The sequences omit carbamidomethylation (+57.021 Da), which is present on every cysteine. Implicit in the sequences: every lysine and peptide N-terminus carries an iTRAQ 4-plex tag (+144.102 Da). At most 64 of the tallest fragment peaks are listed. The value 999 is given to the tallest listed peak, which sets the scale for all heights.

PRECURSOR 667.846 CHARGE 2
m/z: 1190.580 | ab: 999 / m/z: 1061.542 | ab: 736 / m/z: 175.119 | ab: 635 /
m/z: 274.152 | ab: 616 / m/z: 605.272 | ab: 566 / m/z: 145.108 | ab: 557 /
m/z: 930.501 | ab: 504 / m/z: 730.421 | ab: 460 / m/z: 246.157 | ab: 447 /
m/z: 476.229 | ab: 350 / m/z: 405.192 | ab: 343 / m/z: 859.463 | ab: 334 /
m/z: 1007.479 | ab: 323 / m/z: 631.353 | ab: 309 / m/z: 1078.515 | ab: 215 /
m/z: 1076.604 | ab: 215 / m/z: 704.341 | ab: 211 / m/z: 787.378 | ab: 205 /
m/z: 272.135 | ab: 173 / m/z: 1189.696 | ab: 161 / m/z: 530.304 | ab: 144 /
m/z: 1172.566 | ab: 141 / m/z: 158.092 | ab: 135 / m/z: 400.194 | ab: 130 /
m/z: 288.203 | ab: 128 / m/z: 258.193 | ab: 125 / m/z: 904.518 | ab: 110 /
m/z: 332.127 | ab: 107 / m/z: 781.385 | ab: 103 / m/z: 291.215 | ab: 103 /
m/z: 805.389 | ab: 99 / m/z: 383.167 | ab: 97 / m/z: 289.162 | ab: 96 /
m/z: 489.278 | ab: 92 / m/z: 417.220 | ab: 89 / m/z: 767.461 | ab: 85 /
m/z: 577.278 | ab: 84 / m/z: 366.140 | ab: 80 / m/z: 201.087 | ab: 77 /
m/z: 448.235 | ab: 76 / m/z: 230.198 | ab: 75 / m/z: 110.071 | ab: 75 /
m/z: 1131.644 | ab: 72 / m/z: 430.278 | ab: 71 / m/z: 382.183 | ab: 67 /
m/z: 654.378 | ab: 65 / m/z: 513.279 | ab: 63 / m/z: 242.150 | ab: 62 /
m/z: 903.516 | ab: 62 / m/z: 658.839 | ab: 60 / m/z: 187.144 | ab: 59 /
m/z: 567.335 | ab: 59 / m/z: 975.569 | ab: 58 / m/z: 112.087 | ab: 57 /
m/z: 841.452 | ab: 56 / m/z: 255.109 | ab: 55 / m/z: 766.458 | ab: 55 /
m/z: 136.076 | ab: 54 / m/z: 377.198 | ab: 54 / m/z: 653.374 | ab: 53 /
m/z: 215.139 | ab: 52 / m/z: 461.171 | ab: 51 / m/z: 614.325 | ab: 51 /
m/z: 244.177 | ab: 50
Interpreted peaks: y1 +R 175.119; y2 +N 289.162; y3 +Q 417.220; y4 +L 530.304; y5 +T 631.353; y6 +V 730.421; y7 +E 859.463; y8 +A 930.501; y9 +M 1061.542; b1 +E 274.152; b2 +M 405.192; b3 +A 476.229; b4 +E 605.272; b5 +V 704.341; b6 +T 805.389; y1-NH3 158.092; y2-NH3 272.135; y3-NH3 400.194; y4-NH3 513.279; y5-NH3 614.325; y7-H2O 841.452; b6-H2O 787.378; a1 246.157; a2 377.198; a3 448.235; a4 577.278; parent-H2O++ 658.839; int TL-CO 187.144; int AE 201.087; int TL 215.139; int LQ 242.150; int MAE 332.127; immonium R-NH3 112.087; cleaved tag 145.108
Best candidate: EMAEVTLQNR (confidence 0.99)
Molecular formula: C52[13C]3H95N16[15N]O19S | Share of listed intensity explained: 67% | Bond coverage: 9 of 9 | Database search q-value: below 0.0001 | Source protein: Dynein regulatory complex subunit 4 (Gas8, Q60779) | Residues: 268-277

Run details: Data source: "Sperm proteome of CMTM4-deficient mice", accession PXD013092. Sampled organism(s): Mus musculus. Sample conditions: material: sperm; itraq mix: Cmtm4 knockout and wild type. The enzyme used for digestion was trypsin. Acquisition instrument: Q Exactive.